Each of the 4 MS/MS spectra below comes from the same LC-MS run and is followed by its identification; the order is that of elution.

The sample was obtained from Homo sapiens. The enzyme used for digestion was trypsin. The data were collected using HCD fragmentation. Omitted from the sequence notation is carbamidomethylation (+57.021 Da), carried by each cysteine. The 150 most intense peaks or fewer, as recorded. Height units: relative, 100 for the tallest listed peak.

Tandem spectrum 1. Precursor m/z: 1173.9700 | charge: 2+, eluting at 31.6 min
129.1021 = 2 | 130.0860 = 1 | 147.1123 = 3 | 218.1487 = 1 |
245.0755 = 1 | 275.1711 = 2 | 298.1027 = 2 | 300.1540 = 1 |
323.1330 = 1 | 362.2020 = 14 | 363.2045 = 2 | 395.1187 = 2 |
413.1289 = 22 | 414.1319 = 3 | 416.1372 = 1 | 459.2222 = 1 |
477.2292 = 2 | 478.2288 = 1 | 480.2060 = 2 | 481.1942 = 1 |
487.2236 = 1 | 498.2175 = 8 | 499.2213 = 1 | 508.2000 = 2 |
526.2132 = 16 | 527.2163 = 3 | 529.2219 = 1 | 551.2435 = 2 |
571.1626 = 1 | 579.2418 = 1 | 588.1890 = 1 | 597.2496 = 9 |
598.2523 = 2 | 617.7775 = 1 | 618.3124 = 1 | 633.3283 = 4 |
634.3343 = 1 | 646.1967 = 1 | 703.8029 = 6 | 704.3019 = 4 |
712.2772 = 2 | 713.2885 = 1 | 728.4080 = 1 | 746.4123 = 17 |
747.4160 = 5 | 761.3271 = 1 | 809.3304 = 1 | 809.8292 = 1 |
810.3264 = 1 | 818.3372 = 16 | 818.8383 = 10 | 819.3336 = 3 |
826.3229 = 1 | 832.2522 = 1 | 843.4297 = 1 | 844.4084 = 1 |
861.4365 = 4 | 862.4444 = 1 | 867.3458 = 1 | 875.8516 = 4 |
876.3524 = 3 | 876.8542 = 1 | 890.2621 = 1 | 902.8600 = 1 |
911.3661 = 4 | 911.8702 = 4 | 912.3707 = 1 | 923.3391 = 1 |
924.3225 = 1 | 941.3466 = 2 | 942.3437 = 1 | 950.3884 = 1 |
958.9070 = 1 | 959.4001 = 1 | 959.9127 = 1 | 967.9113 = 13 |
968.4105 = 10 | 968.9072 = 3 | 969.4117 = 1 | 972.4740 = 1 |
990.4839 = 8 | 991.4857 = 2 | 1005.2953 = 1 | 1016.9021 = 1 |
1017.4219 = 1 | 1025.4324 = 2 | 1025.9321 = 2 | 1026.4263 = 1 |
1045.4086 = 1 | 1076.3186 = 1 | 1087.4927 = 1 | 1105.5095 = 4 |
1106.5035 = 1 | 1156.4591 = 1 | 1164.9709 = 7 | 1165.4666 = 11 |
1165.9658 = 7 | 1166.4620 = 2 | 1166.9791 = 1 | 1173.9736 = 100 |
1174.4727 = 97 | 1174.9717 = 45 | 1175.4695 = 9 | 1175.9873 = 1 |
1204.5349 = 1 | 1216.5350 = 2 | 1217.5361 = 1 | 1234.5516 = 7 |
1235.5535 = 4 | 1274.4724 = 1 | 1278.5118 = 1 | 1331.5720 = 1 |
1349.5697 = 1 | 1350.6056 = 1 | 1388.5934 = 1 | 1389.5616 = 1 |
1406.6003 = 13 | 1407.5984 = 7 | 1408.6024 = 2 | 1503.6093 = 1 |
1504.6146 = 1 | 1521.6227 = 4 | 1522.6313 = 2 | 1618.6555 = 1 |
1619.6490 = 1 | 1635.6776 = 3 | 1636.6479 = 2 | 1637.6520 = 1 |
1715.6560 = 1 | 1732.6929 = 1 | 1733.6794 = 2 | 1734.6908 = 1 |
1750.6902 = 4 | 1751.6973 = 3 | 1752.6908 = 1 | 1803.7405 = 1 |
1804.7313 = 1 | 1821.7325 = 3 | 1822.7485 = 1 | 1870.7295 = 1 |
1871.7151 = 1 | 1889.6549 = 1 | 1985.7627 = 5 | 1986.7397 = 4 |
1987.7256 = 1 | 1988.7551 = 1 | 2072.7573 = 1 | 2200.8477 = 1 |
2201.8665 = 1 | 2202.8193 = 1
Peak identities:
147.1123 y1 +K
218.1487 y2 +A
275.1711 y3 +G
362.2020 y4 +S
477.2292 y5 +D
633.3283 y6 +R
746.4123 y7 +I
861.4365 y8 +D
990.4839 y9 +E
1105.5095 y10 +D
1234.5516 y11 +E
617.7775 y11 2+
1349.5697 y12 +D
1406.6003 y13 +G
703.8029 y13 2+
1521.6227 y14 +D
1635.6776 y15 +N
818.3372 y15 2+
1750.6902 y16 +D
875.8516 y16 2+
1821.7325 y17 +A
911.3661 y17 2+
967.9113 y18 2+ +L
1025.4324 y19 2+ +D
298.1027 b3 +(pyro)-QGE
413.1289 b4 +D
526.2132 b5 +L
597.2496 b6 +A
712.2772 b7 +D
826.3229 b8 +N
941.3466 b9 +D
1870.7295 b17
2072.7573 b19 +DS
2200.8477 b21 +GA
129.1021 y1-H2O
130.0860 y1-NH3
459.2222 y5-H2O
728.4080 y7-H2O
843.4297 y8-H2O
844.4084 y8-NH3
972.4740 y9-H2O
1087.4927 y10-H2O
1216.5350 y11-H2O
1331.5720 y12-H2O
1388.5934 y13-H2O
1389.5616 y13-NH3
1503.6093 y14-H2O
1618.6555 y15-NH3
809.3304 y15-H2O 2+
809.8292 y15-NH3 2+
1732.6929 y16-H2O
1733.6794 y16-NH3
867.3458 y16-NH3 2+
902.8600 y17-NH3 2+
958.9070 y18-H2O 2+
1016.9021 y19-NH3 2+
395.1187 b4-H2O
508.2000 b5-H2O
579.2418 b6-H2O
923.3391 b9-H2O
924.3225 b9-NH3
498.2175 a5
1164.9709 precursor-H2O 2+
1173.9736 precursor 2+
245.0755 internal-ED
300.1540 internal-DLA
416.1372 internal-ADND
363.2045 y4 13C
414.1319 b4 13C
478.2288 y5 13C
499.2213 a5 13C
527.2163 b5 13C
598.2523 b6 13C
634.3343 y6 13C
704.3019 y13 2+ 13C
747.4160 y7 13C
810.3264 y15-NH3 2+ 13C
818.8383 y15 2+ 13C
819.3336 y15 2+ 13C2
862.4444 y8 13C
876.3524 y16 2+ 13C
876.8542 y16 2+ 13C2
911.8702 y17 2+ 13C
912.3707 y17 2+ 13C2
942.3437 b9 13C
959.4001 y18-H2O 2+ 13C
968.4105 y18 2+ 13C
968.9072 y18 2+ 13C2
969.4117 y18 2+ 13C3
991.4857 y9 13C
1025.9321 y19 2+ 13C
1026.4263 y19 2+ 13C2
1106.5035 y10 13C
1165.4666 precursor-H2O 2+ 13C
1165.9658 precursor-H2O 2+ 13C2
1166.4620 precursor-H2O 2+ 13C3
1174.4727 precursor 2+ 13C
1174.9717 precursor 2+ 13C2
1175.4695 precursor 2+ 13C3
1217.5361 y11-H2O 13C
1235.5535 y11 13C
1407.5984 y13 13C
1408.6024 y13 13C2
1504.6146 y14-H2O 13C
1522.6313 y14 13C
1619.6490 y15-NH3 13C
1734.6908 y16-NH3 13C
1751.6973 y16 13C
1752.6908 y16 13C2
1822.7485 y17 13C
2201.8665 b21 13C
Hits:
#1 (pyro)-QGEDLADNDGDEDEDIRDSGAK - 0.99
Modified residues: cyclisation to pyroglutamate on the N-terminus
Theoretical neutral mass: 2345.9368 Da
Mass error: -4.8 ppm

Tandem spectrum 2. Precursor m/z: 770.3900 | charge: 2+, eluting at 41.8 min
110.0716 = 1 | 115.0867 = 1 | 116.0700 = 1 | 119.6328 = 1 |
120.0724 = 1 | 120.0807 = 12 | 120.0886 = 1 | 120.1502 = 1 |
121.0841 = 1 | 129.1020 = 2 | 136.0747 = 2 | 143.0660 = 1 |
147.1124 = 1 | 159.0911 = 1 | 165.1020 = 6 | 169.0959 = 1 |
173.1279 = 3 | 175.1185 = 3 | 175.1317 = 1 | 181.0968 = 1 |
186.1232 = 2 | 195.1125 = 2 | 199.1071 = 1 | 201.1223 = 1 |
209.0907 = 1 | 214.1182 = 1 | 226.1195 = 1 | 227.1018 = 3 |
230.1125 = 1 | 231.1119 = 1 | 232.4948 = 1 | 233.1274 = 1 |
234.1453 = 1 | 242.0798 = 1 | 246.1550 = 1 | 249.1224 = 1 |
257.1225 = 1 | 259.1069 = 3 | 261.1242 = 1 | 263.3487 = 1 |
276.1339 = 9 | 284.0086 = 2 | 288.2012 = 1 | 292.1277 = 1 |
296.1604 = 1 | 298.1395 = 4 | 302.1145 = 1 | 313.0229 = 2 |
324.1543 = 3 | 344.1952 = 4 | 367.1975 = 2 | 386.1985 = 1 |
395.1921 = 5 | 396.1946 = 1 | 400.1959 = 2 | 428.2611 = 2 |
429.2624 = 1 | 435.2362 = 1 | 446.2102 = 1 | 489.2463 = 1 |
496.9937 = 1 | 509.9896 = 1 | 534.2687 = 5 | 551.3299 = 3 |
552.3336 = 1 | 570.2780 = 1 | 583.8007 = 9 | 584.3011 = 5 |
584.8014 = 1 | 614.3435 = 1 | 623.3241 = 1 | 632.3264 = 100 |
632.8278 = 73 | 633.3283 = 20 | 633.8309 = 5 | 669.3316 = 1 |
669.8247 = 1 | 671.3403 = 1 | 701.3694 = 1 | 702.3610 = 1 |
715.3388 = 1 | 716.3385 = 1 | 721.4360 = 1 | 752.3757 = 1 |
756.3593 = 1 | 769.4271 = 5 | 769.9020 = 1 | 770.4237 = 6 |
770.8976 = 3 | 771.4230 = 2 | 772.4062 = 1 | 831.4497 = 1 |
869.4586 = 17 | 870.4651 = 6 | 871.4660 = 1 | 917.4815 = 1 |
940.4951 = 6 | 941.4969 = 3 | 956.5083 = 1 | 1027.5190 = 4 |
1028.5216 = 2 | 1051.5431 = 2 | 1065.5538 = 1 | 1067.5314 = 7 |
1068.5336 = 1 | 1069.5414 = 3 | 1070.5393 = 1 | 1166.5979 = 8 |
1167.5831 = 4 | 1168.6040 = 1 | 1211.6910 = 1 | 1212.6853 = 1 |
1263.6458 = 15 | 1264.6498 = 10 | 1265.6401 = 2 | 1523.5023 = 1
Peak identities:
175.1185 y1 +R
428.2611 y4 +PGV
614.3435 y5 +W
701.3694 y6 +S
772.4062 y7 +A
869.4586 y8 +P
435.2362 y8 2+
940.4951 y9 +A
1069.5414 y10 +E
1166.5979 y11 +P
583.8007 y11 2+
1263.6458 y12 +P
632.3264 y12 2+
276.1339 b2 +FQ
623.3241 y12-H2O 2+
259.1069 b2-NH3
169.0959 internal-AP
195.1125 internal-PP
199.1071 internal-PE-CO
209.0907 internal-PE-H2O
226.1195 internal-QP
227.1018 internal-PE
298.1395 internal-PEA
324.1543 internal-PPE
395.1921 internal-PPEA
120.0807 imm F
159.0911 imm W
121.0841 imm F 13C
396.1946 internal-PPEA 13C
429.2624 y4 13C
584.3011 y11 2+ 13C
584.8014 y11 2+ 13C2
632.8278 y12 2+ 13C
633.3283 y12 2+ 13C2
633.8309 y12 2+ 13C3
870.4651 y8 13C
871.4660 y8 13C2
941.4969 y9 13C
1070.5393 y10 13C
1264.6498 y12 13C
Hits:
#1 FQPPEAPASWPGVR with an M+1 precursor - 0.90
Modified residues: none
Theoretical neutral mass: 1537.7678 Da

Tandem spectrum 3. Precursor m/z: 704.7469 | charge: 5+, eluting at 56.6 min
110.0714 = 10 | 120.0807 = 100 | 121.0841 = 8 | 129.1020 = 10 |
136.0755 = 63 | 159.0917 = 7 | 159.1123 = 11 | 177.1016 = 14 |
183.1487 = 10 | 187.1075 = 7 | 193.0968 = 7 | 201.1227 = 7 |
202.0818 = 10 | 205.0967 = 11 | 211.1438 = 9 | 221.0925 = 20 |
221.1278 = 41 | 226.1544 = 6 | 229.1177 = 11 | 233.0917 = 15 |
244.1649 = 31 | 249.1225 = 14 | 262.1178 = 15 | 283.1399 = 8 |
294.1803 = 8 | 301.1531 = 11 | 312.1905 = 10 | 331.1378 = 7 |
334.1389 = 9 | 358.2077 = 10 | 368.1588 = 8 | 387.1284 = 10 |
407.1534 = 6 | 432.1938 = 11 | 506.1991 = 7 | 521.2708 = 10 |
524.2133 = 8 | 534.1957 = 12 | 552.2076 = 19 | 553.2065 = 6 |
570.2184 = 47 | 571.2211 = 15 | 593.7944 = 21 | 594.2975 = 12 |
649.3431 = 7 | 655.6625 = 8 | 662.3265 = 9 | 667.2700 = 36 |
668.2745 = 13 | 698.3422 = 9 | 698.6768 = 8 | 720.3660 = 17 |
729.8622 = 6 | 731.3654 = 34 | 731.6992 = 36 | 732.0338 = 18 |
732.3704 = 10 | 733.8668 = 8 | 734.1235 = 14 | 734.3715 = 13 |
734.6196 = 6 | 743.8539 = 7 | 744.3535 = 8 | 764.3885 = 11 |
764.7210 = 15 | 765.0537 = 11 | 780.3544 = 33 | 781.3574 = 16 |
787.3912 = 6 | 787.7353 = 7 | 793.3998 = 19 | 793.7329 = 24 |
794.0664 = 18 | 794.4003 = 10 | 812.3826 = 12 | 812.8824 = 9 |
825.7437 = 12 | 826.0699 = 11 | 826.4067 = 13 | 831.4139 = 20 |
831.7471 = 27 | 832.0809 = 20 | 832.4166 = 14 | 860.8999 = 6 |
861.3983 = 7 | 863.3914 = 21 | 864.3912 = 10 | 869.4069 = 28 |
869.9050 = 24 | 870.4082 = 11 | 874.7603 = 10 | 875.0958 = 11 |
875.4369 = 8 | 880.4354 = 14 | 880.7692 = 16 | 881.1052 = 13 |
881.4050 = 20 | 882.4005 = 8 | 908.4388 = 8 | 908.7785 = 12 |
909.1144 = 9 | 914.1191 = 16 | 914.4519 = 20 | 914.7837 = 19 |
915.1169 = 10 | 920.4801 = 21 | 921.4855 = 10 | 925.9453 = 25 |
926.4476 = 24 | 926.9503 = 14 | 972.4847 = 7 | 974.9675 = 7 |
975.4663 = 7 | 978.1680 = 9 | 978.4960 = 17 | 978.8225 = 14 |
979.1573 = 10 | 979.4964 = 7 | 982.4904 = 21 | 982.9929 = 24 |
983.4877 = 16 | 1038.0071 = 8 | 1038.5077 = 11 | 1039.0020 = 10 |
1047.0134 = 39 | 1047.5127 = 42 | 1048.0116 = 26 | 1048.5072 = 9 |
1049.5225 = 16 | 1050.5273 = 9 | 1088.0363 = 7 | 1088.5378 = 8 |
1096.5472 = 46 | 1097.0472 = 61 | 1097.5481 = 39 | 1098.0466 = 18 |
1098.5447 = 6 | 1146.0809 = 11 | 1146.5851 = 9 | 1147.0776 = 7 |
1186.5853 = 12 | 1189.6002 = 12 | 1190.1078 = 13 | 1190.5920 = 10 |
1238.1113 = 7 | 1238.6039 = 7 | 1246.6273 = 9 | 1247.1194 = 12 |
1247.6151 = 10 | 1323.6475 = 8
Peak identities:
244.1649 y2 +PK
358.2077 y3 +N
521.2708 y4 +Y
720.3660 y6 +AQ
920.4801 y8 +SL
1049.5225 y9 +E
1186.5853 y10 +H
593.7944 y10 2+
1323.6475 y11 +H
662.3265 y11 2+
743.8539 y12 2+ +Y
812.3826 y13 2+ +H
869.4069 y14 2+ +N
925.9453 y15 2+ +I
982.4904 y16 2+ +L
1047.0134 y17 2+ +E
698.3422 y17 3+
1096.5472 y18 2+ +V
731.3654 y18 3+
1146.0809 y19 2+ +V
764.3885 y19 3+
1189.6002 y20 2+ +S
793.3998 y20 3+
1246.6273 y21 2+ +N
831.4139 y21 3+
880.4354 y22 3+ +F
914.1191 y23 3+ +T
221.0925 b2 +YG
368.1588 b3 +F
570.2184 b5 +SD
667.2700 b6 +P
780.3544 b7 +L
881.4050 b8 +T
129.1020 y1-H2O
226.1544 y2-H2O
860.8999 y14-NH3 2+
1038.0071 y17-H2O 2+
1088.0363 y18-NH3 2+
1238.1113 y21-NH3 2+
552.2076 b5-H2O
863.3914 b8-H2O
193.0968 a2
159.1123 internal-SV-CO
177.1016 internal-GF-CO
183.1487 internal-PL-CO
187.1075 internal-SV
201.1227 internal-SL
202.0818 internal-NS
205.0967 internal-GF
211.1438 internal-PL
221.1278 internal-TF-CO
229.1177 internal-VE
249.1225 internal-TF
262.1178 internal-FN
294.1803 internal-PLT-H2O
312.1905 internal-PLT
407.1534 internal-GFSD
110.0714 imm H
120.0807 imm F
136.0755 imm Y
121.0841 imm F 13C
553.2065 b5-H2O 13C
571.2211 b5 13C
594.2975 y10 2+ 13C
668.2745 b6 13C
698.6768 y17 3+ 13C
731.6992 y18 3+ 13C
732.0338 y18 3+ 13C2
732.3704 y18 3+ 13C3
744.3535 y12 2+ 13C
764.7210 y19 3+ 13C
765.0537 y19 3+ 13C2
781.3574 b7 13C
793.7329 y20 3+ 13C
794.0664 y20 3+ 13C2
794.4003 y20 3+ 13C3
812.8824 y13 2+ 13C
831.7471 y21 3+ 13C
832.0809 y21 3+ 13C2
832.4166 y21 3+ 13C3
861.3983 y14-NH3 2+ 13C
864.3912 b8-H2O 13C
869.9050 y14 2+ 13C
870.4082 y14 2+ 13C2
880.7692 y22 3+ 13C
881.1052 y22 3+ 13C2
882.4005 b8 13C
914.4519 y23 3+ 13C
914.7837 y23 3+ 13C2
915.1169 y23 3+ 13C3
921.4855 y8 13C
926.4476 y15 2+ 13C
926.9503 y15 2+ 13C2
982.9929 y16 2+ 13C
983.4877 y16 2+ 13C2
1038.5077 y17-H2O 2+ 13C
1039.0020 y17-H2O 2+ 13C2
1047.5127 y17 2+ 13C
1048.0116 y17 2+ 13C2
1048.5072 y17 2+ 13C3
1050.5273 y9 13C
1088.5378 y18-NH3 2+ 13C
1097.0472 y18 2+ 13C
1097.5481 y18 2+ 13C2
1098.0466 y18 2+ 13C3
1146.5851 y19 2+ 13C
1147.0776 y19 2+ 13C2
1190.1078 y20 2+ 13C
1238.6039 y21-NH3 2+ 13C
1247.1194 y21 2+ 13C
1247.6151 y21 2+ 13C2
Hits:
#1 YGFSDPLTFNSVVELINHYHHESLAQYNPK - 0.99
Modified residues: none
Theoretical neutral mass: 3518.6895 Da
Mass error: +2.4 ppm

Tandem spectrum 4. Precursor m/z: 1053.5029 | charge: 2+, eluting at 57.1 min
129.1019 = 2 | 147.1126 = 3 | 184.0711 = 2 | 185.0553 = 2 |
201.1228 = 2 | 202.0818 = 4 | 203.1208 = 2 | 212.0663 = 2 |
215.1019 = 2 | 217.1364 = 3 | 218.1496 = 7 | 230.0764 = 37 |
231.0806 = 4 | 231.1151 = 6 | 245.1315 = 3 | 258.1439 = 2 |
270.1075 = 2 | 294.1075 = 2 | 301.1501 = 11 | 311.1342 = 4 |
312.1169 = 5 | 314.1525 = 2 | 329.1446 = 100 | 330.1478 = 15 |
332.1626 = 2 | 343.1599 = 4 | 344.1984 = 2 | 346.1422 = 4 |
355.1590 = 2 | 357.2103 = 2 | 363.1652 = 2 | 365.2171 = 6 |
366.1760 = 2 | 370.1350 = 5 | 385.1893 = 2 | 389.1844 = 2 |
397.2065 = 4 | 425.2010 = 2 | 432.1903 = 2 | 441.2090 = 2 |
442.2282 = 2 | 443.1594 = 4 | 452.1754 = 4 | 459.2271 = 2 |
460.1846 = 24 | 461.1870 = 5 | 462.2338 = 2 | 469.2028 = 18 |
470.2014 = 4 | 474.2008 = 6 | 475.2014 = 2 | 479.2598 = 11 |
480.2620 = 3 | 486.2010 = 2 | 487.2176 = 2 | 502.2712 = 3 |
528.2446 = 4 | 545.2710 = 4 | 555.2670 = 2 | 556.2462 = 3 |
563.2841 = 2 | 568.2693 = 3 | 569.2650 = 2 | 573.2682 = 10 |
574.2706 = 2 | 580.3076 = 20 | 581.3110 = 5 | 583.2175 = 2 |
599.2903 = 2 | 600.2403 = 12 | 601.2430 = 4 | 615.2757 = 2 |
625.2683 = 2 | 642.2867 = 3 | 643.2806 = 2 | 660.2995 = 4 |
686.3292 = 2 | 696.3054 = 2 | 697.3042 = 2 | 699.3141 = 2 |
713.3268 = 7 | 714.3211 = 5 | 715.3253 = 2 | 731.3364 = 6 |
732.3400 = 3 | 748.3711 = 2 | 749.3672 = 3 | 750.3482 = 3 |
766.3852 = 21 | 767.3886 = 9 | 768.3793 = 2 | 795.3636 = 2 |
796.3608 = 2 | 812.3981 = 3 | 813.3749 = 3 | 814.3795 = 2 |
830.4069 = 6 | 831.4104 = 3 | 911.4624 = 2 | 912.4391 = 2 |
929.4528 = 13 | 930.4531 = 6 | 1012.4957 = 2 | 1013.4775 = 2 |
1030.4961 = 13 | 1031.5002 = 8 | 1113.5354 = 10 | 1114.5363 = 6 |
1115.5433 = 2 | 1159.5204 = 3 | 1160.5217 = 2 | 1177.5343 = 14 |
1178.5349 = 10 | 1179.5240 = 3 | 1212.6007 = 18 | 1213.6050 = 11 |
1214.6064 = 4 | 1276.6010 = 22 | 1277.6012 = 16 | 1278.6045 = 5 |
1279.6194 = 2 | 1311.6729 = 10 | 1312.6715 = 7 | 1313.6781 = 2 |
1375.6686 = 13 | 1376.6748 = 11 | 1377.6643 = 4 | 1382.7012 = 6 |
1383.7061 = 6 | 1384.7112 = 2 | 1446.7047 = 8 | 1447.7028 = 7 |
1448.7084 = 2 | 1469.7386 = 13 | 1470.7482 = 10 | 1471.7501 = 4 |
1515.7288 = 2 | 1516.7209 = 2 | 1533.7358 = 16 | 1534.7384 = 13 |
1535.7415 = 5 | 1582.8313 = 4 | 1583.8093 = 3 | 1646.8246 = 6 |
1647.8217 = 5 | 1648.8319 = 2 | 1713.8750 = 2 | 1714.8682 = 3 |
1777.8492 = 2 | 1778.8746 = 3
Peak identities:
147.1126 y1 +K
218.1496 y2 +A
365.2171 y3 +F
479.2598 y4 +N
580.3076 y5 +T
766.3852 y6 +W
929.4528 y7 +Y
1030.4961 y8 +T
1177.5343 y9 +M(ox)
1276.6010 y10 +V
1375.6686 y11 +V
1446.7047 y12 +A
1533.7358 y13 +S
1646.8246 y14 +L
1777.8492 y15 +M
230.0764 b2 +ND
329.1446 b3 +V
460.1846 b4 +M
573.2682 b5 +L
660.2995 b6 +S
731.3364 b7 +A
830.4069 b8 +V
129.1019 y1-H2O
201.1228 y2-NH3
462.2338 y4-NH3
563.2841 y5-NH3
748.3711 y6-H2O
1013.4775 y8-NH3
1113.5354 y9-CH4SO
1159.5204 y9-H2O
1212.6007 y10-CH4SO
1311.6729 y11-CH4SO
1382.7012 y12-CH4SO
1469.7386 y13-CH4SO
1515.7288 y13-H2O
1582.8313 y14-CH4SO
212.0663 b2-H2O
311.1342 b3-H2O
312.1169 b3-NH3
443.1594 b4-NH3
556.2462 b5-NH3
642.2867 b6-H2O
713.3268 b7-H2O
812.3981 b8-H2O
813.3749 b8-NH3
911.4624 b9-H2O
912.4391 b9-NH3
202.0818 a2
301.1501 a3
432.1903 a4
545.2710 a5
203.1208 internal-VM-CO
215.1019 internal-DV
217.1364 internal-ML-CO
231.1151 internal-VM
245.1315 internal-ML
258.1439 internal-SAV
314.1525 internal-MLS-H2O
332.1626 internal-MLS
344.1984 internal-VML
346.1422 internal-DVM
357.2103 internal-SAVV
363.1652 internal-TNF
459.2271 internal-DVML
231.0806 b2 13C
330.1478 b3 13C
461.1870 b4 13C
480.2620 y4 13C
574.2706 b5 13C
581.3110 y5 13C
732.3400 b7 13C
767.3886 y6 13C
814.3795 b8-NH3 13C
831.4104 b8 13C
930.4531 y7 13C
1031.5002 y8 13C
1114.5363 y9-CH4SO 13C
1115.5433 y9-CH4SO 13C2
1160.5217 y9-H2O 13C
1178.5349 y9 13C
1213.6050 y10-CH4SO 13C
1214.6064 y10-CH4SO 13C2
1277.6012 y10 13C
1278.6045 y10 13C2
1312.6715 y11-CH4SO 13C
1313.6781 y11-CH4SO 13C2
1376.6748 y11 13C
1383.7061 y12-CH4SO 13C
1384.7112 y12-CH4SO 13C2
1447.7028 y12 13C
1448.7084 y12 13C2
1470.7482 y13-CH4SO 13C
1471.7501 y13-CH4SO 13C2
1516.7209 y13-H2O 13C
1534.7384 y13 13C
1535.7415 y13 13C2
1647.8217 y14 13C
1648.8319 y14 13C2
Hits:
#1 NDVMLSAVVM(ox)TYWTNFAK - 0.99
Modified residues: oxidation on M10
Theoretical neutral mass: 2104.9962 Da
Mass error: -2.3 ppm